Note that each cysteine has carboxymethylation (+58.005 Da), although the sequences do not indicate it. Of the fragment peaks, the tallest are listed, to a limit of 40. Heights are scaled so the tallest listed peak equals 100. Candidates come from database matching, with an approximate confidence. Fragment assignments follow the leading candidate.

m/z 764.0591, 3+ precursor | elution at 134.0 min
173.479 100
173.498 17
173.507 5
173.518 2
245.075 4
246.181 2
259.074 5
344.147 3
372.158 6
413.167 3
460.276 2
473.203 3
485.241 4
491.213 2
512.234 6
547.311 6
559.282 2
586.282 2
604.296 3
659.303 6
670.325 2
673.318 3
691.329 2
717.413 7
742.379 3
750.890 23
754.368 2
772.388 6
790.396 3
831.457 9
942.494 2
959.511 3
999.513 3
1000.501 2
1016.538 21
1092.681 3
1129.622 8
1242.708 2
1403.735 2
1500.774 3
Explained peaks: 246.181 is y2; 460.276 is y4; 547.311 is y5; 717.413 is y7; 831.457 is y8; 959.511 is y9; 1016.538 is y10; 1129.622 is y11; 1242.708 is y12; 1500.774 is y14; 750.890 is y14++; 245.075 is b2; 344.147 is b3; 491.213 is b4; 604.296 is b5; 691.329 is b6; 790.396 is b7; 942.494 is y9-NH3; 999.513 is y10-NH3; 742.379 is y14-NH3++; 473.203 is b4-H2O; 586.282 is b5-H2O; 673.318 is b6-H2O; 772.388 is b7-H2O; 259.074 is PC internal; 372.158 is PCI internal; 485.241 is PCIL internal; 670.325 is PCILGQ internal
First choice: EDVFLSVPCILGQNGISDVVK 99%
Modified residues: only the fixed ones; Formula: C101H164N24O34S; Calculated mass: 2289.1562 Da; Precursor mass error: -0.3 ppm; Share of listed intensity explained: 49%; Cleavages seen: 15 of 20; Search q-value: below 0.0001; Observed mass: 2289.155 Da; Residues the ladder does not order: E1-D2, P8-C9, G15-I16, D18-V19, V20-K21

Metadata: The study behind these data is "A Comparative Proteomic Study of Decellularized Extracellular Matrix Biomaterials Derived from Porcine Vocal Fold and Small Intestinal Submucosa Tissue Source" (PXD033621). Taxonomy: Sus scrofa. Experimental condition: material: vocal fold; treatment: native (not decellularized). The peptides result from digestion with trypsin. Data acquired on Orbitrap Fusion.